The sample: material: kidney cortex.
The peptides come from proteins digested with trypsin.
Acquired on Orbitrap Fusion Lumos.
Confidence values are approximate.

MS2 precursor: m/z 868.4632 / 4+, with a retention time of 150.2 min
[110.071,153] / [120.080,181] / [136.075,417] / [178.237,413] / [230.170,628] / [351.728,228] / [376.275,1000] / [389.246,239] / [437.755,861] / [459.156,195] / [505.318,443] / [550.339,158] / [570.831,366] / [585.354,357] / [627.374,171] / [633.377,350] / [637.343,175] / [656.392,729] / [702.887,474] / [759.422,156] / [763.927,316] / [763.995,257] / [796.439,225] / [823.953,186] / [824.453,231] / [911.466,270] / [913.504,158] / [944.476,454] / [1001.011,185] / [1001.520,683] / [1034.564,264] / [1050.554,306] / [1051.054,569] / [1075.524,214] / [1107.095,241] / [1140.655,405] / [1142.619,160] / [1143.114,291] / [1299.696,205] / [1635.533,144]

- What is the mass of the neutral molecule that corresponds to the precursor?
  3469.824 Da, where the mass equals 4 times (m/z − 1.00728).

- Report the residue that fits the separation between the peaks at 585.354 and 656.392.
  The match is alanine (A): gap 71.038, residue mass 71.037.

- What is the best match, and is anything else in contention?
  1) [+229.1629]-QQVAPMDDETGK[+229.1629]ELVLALYDYQEK[+229.1629] (99%)

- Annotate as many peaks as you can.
    136.08 imm Y
  230.17 tag ion
  376.28 y1
  459.16 internal PMDD
  505.32 y2
  585.35 b3
  633.38 y3
  656.39 b4
  796.44 y4
  911.47 y5
  944.48 b13++
  1001.01 b14++
  1050.55 b15++
  1051.05 b15++ 13C
  1107.10 b16++
  1142.62 b17++
  1143.11 b17++ 13C

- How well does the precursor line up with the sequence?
  Referenced to the computed m/z of 868.4638, the error is -0.6 ppm.

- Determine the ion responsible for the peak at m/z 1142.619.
  It is b17++ at m/z 1142.619: the first 17 residues (QQVAPMDDETGKELVLA), charge 2+.

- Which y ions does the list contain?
  y1, y2, y3, y4 and y5.